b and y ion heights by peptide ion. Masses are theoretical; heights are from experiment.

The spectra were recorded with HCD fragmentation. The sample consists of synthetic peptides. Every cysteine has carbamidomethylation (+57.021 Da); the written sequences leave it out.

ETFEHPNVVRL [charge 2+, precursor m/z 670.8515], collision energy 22
231.098	50	b2
387.271	50	y3
417.751	210	y7 2+
482.272	60	y8 2+
507.209	70	b4
555.806	210	y9 2+
600.383	60	y5
605.304	160	b10 2+
606.330	240	y10 2+
644.267	470	b5
697.436	999	y6
834.494	260	y7
963.537	70	y8
1053.500	40	b9

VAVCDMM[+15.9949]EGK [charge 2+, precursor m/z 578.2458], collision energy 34
147.113	180	y1
171.113	999	b2
204.134	170	y2
270.181	50	b3
333.177	140	y3
443.659	190	y7 2+
480.212	210	y4
493.193	70	y8 2+
611.253	240	y5
726.280	470	y6
823.315	110	b7
886.310	779	y7
985.379	290	y8
1056.416	180	y9

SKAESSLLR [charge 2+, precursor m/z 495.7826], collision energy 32
175.119	90	y1
216.134	240	b2
287.171	70	b3
288.203	10	y2
401.287	10	y3
416.214	20	b4
452.267	120	y8 2+
488.319	50	y4
575.351	230	y5
704.394	300	y6
775.431	999	y7

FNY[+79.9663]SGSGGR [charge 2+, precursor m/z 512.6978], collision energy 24
175.119	20	y1
232.140	30	y2
262.119	509	b2
289.162	110	y3
376.194	110	y4
433.215	350	y5
439.164	430	y8 2+
505.148	440	b3
520.247	699	y6
592.180	80	b4
649.202	20	b5
736.234	10	b6
763.277	999	y7
877.320	310	y8

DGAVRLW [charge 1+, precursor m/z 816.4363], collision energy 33
173.056	40	b2
205.097	30	y1
244.093	290	b3
318.181	50	y2
343.161	100	b4
474.282	40	y3
499.262	260	b5
573.351	20	y4
612.346	70	b6
644.388	10	y5
701.409	999	y6

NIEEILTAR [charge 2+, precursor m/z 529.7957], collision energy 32
175.119	50	y1
228.134	200	b2
246.156	30	y2
347.204	110	y3
357.177	70	b3
460.288	200	y4
486.219	40	b4
573.372	210	y5
702.414	340	y6
813.435	100	b7
831.457	999	y7
944.541	10	y8

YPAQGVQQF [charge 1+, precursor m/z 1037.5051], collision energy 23
166.086	10	y1
261.123	30	b2
294.145	60	y2
332.160	20	b3
422.203	160	y3
460.219	340	b4
517.241	130	b5
578.293	90	y5
616.309	909	b6
706.352	370	y6
744.367	789	b7
777.389	250	y7
872.426	999	b8
874.442	270	y8

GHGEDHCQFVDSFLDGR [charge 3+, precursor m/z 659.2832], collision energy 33
175.119	130	y1
195.088	839	b2
232.140	989	y2
252.109	80	b3
304.164	20	y5 2+
317.122	80	b6 2+
347.167	160	y3
381.152	50	b4
397.138	140	b7 2+
460.251	160	y4
461.167	559	b8 2+
496.179	120	b5
534.701	320	b9 2+
584.235	50	b10 2+
607.320	180	y5
633.238	230	b6
641.749	60	b11 2+
685.265	40	b12 2+
694.352	759	y6
740.836	40	y12 2+
793.268	100	b7
798.349	30	y13 2+
809.379	999	y7
891.381	170	y15 2+
908.447	569	y8
921.327	80	b8
1055.516	410	y9
1068.395	60	b9
1183.574	120	y10
1343.605	90	y11

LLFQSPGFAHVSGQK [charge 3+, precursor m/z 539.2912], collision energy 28
147.113	50	y1
227.175	470	b2
328.180	20	y6 2+
332.193	40	y3
363.698	20	y7 2+
374.244	40	b3
419.225	120	y4
437.233	30	y8 2+
465.743	80	y9 2+
502.302	10	b4
514.270	719	y10 2+
518.293	90	y5
549.790	20	b10 2+
557.786	999	y11 2+
621.815	160	y12 2+
655.352	120	y6
695.349	569	y13 2+
726.389	140	y7
751.891	110	y14 2+
873.458	50	y8
930.479	90	y9
1027.532	450	y10
1114.564	290	y11

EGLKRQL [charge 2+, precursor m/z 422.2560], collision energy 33
132.102	80	y1
187.071	100	b2
260.160	20	y2
272.682	130	y4 2+
292.679	90	b5 2+
329.224	150	y5 2+
356.709	999	b6 2+
357.735	410	y6 2+
416.262	490	y3
544.357	689	y4
584.352	90	b5
657.441	140	y5
712.410	150	b6
714.462	150	y6

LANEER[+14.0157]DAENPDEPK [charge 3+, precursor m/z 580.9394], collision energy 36
147.113	110	y1
185.128	190	b2
244.166	999	y2
293.148	50	y5 2+
299.171	10	b3
373.208	60	y3
488.235	30	y4
585.288	250	y5
592.781	40	y10 2+
657.302	110	y11 2+
699.331	110	y6
721.823	70	y12 2+
778.845	420	y13 2+
814.363	450	y14 2+
828.373	30	y7
842.400	20	b7
899.411	30	y8
913.437	10	b8
1014.437	40	y9
1042.480	50	b9
1156.523	30	b10

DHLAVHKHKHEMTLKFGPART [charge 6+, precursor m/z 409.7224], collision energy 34
120.066	200	y1
219.111	10	b4 2+
222.632	150	y4 2+
253.093	809	b2
276.167	340	y2
337.174	20	b6 2+
347.204	999	y3
366.177	300	b3
388.724	160	y7 2+
401.222	80	b7 2+
437.214	210	b4
444.257	200	y4
444.902	40	b11 3+
445.266	80	y8 2+
463.243	50	y12 3+
469.751	10	b8 2+
488.582	20	b12 3+
495.790	40	y9 2+
501.278	280	y5
505.942	20	y13 3+
522.265	40	b13 3+
533.799	30	b9 2+
536.283	90	b5
551.628	20	y14 3+
559.960	30	b14 3+
561.310	10	y10 2+
648.346	250	y6
666.850	20	b11 2+
673.342	10	b6
694.361	10	y12 2+
732.370	40	b12 2+
776.441	40	y7
782.894	20	b13 2+
839.436	20	b14 2+

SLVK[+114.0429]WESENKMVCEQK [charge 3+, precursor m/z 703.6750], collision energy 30
147.113	110	y1
201.123	539	b2
275.171	80	y2
300.192	70	b3
404.214	40	y3
518.749	90	y8 2+
542.330	50	b4
564.245	190	y4
626.787	210	y10 2+
663.313	160	y5
691.308	180	y11 2+
784.348	789	y12 2+
794.354	230	y6
905.417	999	y13 2+
922.448	50	y7
954.951	739	y14 2+
1036.491	60	y8
1252.566	80	y10
1381.609	40	y11
1567.688	40	y12